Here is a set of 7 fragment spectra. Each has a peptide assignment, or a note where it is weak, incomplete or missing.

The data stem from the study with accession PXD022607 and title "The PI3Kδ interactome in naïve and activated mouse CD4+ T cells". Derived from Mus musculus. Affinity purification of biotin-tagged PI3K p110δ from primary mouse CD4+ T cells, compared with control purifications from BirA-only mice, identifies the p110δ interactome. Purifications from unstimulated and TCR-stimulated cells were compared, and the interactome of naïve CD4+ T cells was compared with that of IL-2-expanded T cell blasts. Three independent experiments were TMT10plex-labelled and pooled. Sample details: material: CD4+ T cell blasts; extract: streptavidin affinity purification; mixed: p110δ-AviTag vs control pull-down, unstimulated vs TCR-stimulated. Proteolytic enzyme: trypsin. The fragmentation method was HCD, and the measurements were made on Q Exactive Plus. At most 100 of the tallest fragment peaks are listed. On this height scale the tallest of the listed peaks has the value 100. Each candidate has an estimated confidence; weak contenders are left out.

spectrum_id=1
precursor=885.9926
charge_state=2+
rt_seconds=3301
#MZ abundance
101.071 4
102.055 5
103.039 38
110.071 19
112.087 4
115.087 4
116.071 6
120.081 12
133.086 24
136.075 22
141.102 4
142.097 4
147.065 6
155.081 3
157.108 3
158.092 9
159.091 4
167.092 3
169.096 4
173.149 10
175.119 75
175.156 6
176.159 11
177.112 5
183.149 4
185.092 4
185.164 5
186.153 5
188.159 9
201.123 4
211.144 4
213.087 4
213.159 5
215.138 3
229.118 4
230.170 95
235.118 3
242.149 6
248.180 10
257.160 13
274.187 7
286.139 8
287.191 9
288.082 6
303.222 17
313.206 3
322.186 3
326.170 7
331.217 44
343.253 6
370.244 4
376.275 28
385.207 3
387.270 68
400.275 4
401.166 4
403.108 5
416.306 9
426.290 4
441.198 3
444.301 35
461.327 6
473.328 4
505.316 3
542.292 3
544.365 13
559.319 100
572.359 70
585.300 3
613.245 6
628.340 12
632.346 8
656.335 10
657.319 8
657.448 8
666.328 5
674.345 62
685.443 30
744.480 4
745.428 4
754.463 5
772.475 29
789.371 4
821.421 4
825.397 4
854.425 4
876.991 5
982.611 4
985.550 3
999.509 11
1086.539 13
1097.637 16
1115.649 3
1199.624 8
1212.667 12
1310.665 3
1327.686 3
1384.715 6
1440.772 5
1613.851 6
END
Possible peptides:
1) (+229.16)-TLQISPLDN(+0.98)GDLVR: 0.99
Peak labels:
* 101.07 = Imm-Q
* 112.09 = Imm-R-NH3
* 157.11 = y1-H2O
* 158.09 = y1-NH3
* 175.12 = y1
* 183.15 = int PL-CO
* 185.09 = int SP
* 185.16 = int LV-CO
* 201.12 = int IS
* 211.14 = int PL
* 213.16 = int LV
* 229.12 = int LD
* 230.17 = whole tag
* 242.15 = int LQ
* 257.16 = y2-NH3
* 274.19 = y2
* 286.14 = int GDL
* 288.08 = int DN(+0.98)G
* 303.22 = a1
* 326.17 = int PLD
* 331.22 = b1
* 370.24 = y3-NH3
* 385.21 = int GDLV
* 387.27 = y3
* 401.17 = int LDN(+0.98)G
* 403.11 = int DN(+0.98)GD
* 416.31 = a2
* 426.29 = b2-H2O
* 441.20 = int PLDN(+0.98)
* 444.30 = b2
* 542.29 = y5-NH3
* 544.37 = a3
* 559.32 = y5
* 572.36 = b3
* 613.25 = int PLDN(+0.98)GD
* 656.34 = y6-H2O
* 657.32 = y6-NH3
* 657.45 = a4
* 674.35 = y6
* 685.44 = b4
* 744.48 = a5
* 754.46 = b5-H2O
* 772.48 = b5
* 789.37 = y7
* 876.99 = parent-H2O^2
* 982.61 = b7
* 999.51 = y9
* 1086.54 = y10
* 1097.64 = b8
* 1199.62 = y11
* 1212.67 = b9
* 1310.67 = y12-NH3
* 1327.69 = y12
* 1384.72 = b11
* 1440.77 = y13

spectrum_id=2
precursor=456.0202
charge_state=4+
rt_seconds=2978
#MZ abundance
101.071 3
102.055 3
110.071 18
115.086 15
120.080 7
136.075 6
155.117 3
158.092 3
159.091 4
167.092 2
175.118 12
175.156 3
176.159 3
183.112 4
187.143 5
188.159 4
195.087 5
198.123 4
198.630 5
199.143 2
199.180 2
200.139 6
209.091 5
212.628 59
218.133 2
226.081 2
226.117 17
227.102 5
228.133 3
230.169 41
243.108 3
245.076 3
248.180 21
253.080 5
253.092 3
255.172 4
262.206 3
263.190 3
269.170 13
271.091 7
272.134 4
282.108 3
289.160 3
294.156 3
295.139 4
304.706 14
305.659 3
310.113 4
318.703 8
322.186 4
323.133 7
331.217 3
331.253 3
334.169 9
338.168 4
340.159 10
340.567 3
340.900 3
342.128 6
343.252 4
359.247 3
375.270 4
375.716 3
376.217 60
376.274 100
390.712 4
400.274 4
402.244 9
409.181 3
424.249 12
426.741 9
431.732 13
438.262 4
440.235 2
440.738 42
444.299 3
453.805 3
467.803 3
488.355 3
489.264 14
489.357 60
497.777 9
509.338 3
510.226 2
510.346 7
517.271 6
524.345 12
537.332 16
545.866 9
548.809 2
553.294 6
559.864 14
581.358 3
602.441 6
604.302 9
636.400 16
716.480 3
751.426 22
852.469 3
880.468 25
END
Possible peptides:
1) (+229.16)-H(+57.02)LVDEPQNLIK(+229.16): 0.90
Peak labels:
* 101.07 = Imm-Q
* 102.06 = Imm-E
* 110.07 = Imm-H
* 198.12 = int PQ-CO
* 200.14 = int NL-CO
* 209.09 = int EP-H2O
* 212.63 = b1^2
* 226.12 = int PQ
* 227.10 = int EP
* 228.13 = int NL
* 230.17 = whole tag
* 243.11 = int QN
* 245.08 = int DE
* 269.17 = b2^2
* 318.70 = b3^2
* 340.16 = int PQN
* 342.13 = int DEP
* 359.25 = y1-NH3
* 376.22 = b4^2
* 376.27 = y1
* 424.25 = b1
* 431.73 = b5-H2O^2
* 440.74 = b5^2
* 489.26 = b6^2
* 489.36 = y2
* 509.34 = a2
* 537.33 = b2
* 553.29 = b7^2
* 602.44 = y3
* 636.40 = b3
* 716.48 = y4
* 751.43 = b4
* 852.47 = a5
* 880.47 = b5

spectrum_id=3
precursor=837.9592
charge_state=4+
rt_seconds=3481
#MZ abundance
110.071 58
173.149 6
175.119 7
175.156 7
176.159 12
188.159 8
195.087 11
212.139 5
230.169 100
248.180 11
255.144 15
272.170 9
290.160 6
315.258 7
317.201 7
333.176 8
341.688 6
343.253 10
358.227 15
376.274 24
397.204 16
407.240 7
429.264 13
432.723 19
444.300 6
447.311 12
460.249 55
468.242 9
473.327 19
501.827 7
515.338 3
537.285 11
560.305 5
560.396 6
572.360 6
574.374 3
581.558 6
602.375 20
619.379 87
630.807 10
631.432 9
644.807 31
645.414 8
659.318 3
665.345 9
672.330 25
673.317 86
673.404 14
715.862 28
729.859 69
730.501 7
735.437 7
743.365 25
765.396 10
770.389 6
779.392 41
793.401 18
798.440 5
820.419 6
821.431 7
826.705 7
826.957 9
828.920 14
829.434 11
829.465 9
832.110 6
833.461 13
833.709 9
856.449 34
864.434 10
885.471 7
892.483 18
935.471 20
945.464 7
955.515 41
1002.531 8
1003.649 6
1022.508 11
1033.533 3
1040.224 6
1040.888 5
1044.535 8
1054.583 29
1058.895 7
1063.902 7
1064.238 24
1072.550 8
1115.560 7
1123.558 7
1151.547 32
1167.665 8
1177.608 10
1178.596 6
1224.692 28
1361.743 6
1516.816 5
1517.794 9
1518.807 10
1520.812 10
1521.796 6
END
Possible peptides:
1) (+229.16)-LTAGTPWGQSQEK(+229.16)EGDK(+229.16)NSATPK(+229.16) at M+2: 0.70
2) (+229.16)-LTAGTPWGQSQ(+0.98)EK(+229.16)EGDK(+229.16)NSATPK(+229.16) at M+1: 0.10
3) (+229.16)-LTAGTPWGQ(+0.98)SQEK(+229.16)EGDK(+229.16)NSATPK(+229.16) at M+1: 0.10
Deamidation and a 13C precursor both add about 1 Da.
Peak labels (best match):
* 230.17 = whole tag
* 315.26 = a1
* 343.25 = b1
* 376.27 = y1
* 444.30 = b2
* 473.33 = y2
* 515.34 = b3
* 572.36 = b4
* 574.37 = y3
* 602.38 = y7^2
* 645.41 = y4
* 673.40 = b5
* 829.47 = y6-NH3
* 1072.55 = b16^2

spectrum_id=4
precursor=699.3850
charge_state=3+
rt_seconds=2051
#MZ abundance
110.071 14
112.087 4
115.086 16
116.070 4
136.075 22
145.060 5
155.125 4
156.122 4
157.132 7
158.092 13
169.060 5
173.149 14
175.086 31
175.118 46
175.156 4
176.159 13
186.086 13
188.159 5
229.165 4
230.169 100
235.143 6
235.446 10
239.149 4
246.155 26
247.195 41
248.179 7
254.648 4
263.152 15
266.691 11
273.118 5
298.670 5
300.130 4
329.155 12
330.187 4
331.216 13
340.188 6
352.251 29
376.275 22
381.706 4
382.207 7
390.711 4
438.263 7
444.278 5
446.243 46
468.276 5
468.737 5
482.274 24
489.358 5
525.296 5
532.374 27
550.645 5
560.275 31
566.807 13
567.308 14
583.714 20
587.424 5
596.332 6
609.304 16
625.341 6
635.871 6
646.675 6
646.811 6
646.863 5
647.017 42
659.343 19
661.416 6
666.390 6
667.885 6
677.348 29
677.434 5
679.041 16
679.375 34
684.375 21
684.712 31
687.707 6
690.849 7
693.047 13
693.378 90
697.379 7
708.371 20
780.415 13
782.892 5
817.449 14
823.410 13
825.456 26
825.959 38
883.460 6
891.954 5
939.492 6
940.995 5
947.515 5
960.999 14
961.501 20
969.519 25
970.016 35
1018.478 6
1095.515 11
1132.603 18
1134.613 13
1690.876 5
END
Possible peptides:
1) (+229.16)-TDYVVRPSTGEEK(+229.16)R at M+1: 0.90
Peak labels:
* 112.09 = Imm-R-NH3
* 136.08 = Imm-Y
* 158.09 = y1-NH3
* 175.12 = y1
* 230.17 = whole tag
* 266.69 = y2^2
* 331.22 = b1
* 446.24 = b2
* 482.27 = b6^2
* 532.37 = y2
* 566.81 = y8^2
* 567.31 = y8^2+i
* 609.30 = b3
* 661.42 = y3
* 693.05 = parent-H2O^3
* 693.38 = parent-NH3^3
* 708.37 = b4
* 825.46 = y12^2
* 825.96 = y12^2+i
* 1132.60 = y8

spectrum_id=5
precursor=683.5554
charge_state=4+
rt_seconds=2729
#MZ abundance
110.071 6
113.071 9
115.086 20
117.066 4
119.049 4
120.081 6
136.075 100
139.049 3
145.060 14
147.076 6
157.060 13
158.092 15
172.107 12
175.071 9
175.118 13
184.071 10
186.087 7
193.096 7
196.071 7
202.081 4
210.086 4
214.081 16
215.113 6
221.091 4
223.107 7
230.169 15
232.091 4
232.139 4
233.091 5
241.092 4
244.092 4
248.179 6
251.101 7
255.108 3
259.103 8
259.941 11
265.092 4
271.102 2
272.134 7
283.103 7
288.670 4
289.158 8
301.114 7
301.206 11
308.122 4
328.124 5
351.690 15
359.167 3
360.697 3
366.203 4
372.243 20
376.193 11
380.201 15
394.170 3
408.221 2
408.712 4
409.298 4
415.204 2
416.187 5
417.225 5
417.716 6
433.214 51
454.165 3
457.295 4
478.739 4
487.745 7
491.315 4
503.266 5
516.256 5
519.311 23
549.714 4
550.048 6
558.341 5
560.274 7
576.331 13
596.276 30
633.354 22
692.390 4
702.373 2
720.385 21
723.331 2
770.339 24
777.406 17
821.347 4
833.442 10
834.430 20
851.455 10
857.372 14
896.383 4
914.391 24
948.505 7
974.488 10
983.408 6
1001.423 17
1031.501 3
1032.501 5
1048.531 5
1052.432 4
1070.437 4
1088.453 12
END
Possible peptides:
1) (+229.16)-AAFGGSGGRGSSSGGGYSSGSSSYGSGGR at M+1: 0.90
Peak labels:
* 117.07 = int GS-CO
* 120.08 = Imm-F
* 136.08 = Imm-Y
* 145.06 = int GS
* 147.08 = int SS-CO
* 157.06 = int SS-H2O
* 158.09 = y1-NH3
* 175.07 = int SS
* 175.12 = y1
* 184.07 = int GGS-H2O
* 193.10 = int GY-CO
* 202.08 = int GGS
* 214.08 = int GSS-H2O
* 215.11 = y2-NH3
* 221.09 = int GY
* 223.11 = int YS-CO
* 230.17 = whole tag
* 232.09 = int GSS
* 232.14 = y2
* 233.09 = int YS-H2O
* 251.10 = int YS
* 259.10 = int GGSG
* 272.13 = y3-NH3
* 289.16 = y3
* 301.21 = b1
* 308.12 = int GYS
* 359.17 = y4-NH3
* 372.24 = b2
* 376.19 = y4
* 415.20 = y5-H2O
* 416.19 = y5-NH3
* 433.21 = y5
* 491.32 = a3
* 519.31 = b3
* 576.33 = b4
* 596.28 = y6
* 633.35 = b5
* 692.39 = a6
* 702.37 = b6-H2O
* 720.39 = b6
* 770.34 = y8
* 777.41 = b7
* 834.43 = b8
* 857.37 = y9
* 896.38 = y10-H2O
* 914.39 = y10
* 983.41 = y11-H2O
* 1001.42 = y11
* 1070.44 = y12-H2O
* 1088.45 = y12

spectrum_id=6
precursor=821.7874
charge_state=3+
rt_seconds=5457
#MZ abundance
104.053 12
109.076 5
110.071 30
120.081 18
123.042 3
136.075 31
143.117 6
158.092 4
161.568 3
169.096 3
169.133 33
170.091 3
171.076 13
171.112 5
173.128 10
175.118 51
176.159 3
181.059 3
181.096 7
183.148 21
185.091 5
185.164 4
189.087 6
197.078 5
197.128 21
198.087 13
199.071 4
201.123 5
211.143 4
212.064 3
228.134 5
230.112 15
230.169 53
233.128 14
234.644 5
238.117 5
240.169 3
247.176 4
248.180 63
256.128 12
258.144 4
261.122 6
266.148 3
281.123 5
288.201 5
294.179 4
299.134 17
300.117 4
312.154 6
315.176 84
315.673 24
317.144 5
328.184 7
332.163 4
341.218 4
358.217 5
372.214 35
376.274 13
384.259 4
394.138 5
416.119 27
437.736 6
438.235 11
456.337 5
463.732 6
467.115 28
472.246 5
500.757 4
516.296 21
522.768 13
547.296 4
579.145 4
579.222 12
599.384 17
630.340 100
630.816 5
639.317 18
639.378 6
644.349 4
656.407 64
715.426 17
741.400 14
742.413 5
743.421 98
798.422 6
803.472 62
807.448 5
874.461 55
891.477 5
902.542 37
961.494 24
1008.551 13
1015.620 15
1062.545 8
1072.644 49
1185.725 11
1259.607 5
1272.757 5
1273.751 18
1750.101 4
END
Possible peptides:
1) (+229.16)-ASQNLMSTQSLGIVFGPTLLR at M+1: 0.99
Peak labels:
* 104.05 = Imm-M
* 120.08 = Imm-F
* 143.12 = int LG-CO
* 158.09 = y1-NH3
* 171.08 = int ST-H2O
* 171.11 = int LG
* 173.13 = int SL-CO
* 175.12 = y1
* 189.09 = int ST
* 201.12 = int SL
* 228.13 = int NL
* 230.11 = int TQ
* 230.17 = whole tag
* 238.12 = int GPT-H2O
* 256.13 = int GPT
* 258.14 = int SLG
* 288.20 = y2
* 299.13 = int STQ-H2O
* 317.14 = int STQ
* 332.16 = int LMS
* 384.26 = y3-NH3
* 516.30 = b3
* 599.38 = y5
* 630.34 = b4
* 639.38 = y6-NH3
* 656.41 = y6
* 715.43 = a5
* 743.42 = b5
* 803.47 = y7
* 874.46 = b6
* 902.54 = y8
* 961.49 = b7
* 1015.62 = y9
* 1062.55 = b8
* 1072.64 = y10
* 1185.73 = y11
* 1259.61 = b10-H2O
* 1272.76 = y12
* 1273.75 = y12+i

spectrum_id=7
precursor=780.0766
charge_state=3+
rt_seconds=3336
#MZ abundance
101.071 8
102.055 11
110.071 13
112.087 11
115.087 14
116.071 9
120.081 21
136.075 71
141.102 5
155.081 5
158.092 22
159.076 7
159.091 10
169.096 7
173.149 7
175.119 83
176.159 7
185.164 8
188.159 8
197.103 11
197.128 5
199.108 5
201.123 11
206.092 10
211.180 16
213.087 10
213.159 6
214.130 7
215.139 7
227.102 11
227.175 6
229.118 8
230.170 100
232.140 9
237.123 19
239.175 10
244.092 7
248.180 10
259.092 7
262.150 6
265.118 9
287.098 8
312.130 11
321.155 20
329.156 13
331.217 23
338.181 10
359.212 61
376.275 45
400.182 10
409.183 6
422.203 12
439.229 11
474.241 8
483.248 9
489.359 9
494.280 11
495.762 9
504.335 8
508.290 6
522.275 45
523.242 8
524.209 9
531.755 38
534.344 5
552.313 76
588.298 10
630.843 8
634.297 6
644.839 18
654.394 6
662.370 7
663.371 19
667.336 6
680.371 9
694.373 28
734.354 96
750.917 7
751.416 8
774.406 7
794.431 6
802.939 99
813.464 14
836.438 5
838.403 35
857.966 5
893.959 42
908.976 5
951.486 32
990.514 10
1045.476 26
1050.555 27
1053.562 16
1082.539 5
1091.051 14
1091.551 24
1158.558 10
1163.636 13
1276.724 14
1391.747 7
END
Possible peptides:
1) (+229.16)-EYPDGRDIIVIGNDITYR: 0.99
Peak labels:
* 102.06 = Imm-E
* 112.09 = Imm-R-NH3
* 136.08 = Imm-Y
* 158.09 = y1-NH3
* 175.12 = y1
* 185.16 = int IV-CO
* 197.13 = int IT-H2O
* 201.12 = int DI-CO
* 213.09 = int PD
* 213.16 = int IV
* 214.13 = int GR
* 215.14 = int IT
* 227.18 = int II
* 229.12 = int DI
* 230.17 = whole tag
* 237.12 = int TY-CO
* 265.12 = int TY
* 287.10 = int GND
* 321.16 = y2-NH3
* 329.16 = int DGR
* 331.22 = a1
* 338.18 = y2
* 359.21 = b1
* 400.18 = int IGND
* 422.20 = y3-NH3
* 439.23 = y3
* 474.24 = b6^2
* 494.28 = a2
* 522.28 = b2
* 523.24 = b7-NH3^2
* 531.76 = b7^2
* 552.31 = y4
* 588.30 = b8^2
* 644.84 = b9^2
* 667.34 = y5
* 694.37 = b10^2
* 734.35 = b4
* 750.92 = b11^2
* 751.42 = b11^2+i
* 774.41 = parent-NH3^3
* 794.43 = y14-NH3^2
* 802.94 = y14^2
* 838.40 = y7
* 893.96 = b14^2
* 908.98 = y16^2
* 951.49 = y8
* 990.51 = y17^2
* 1045.48 = b7-NH3
* 1050.56 = y9
* 1158.56 = b8-NH3
* 1163.64 = y10
* 1276.72 = y11
* 1391.75 = y12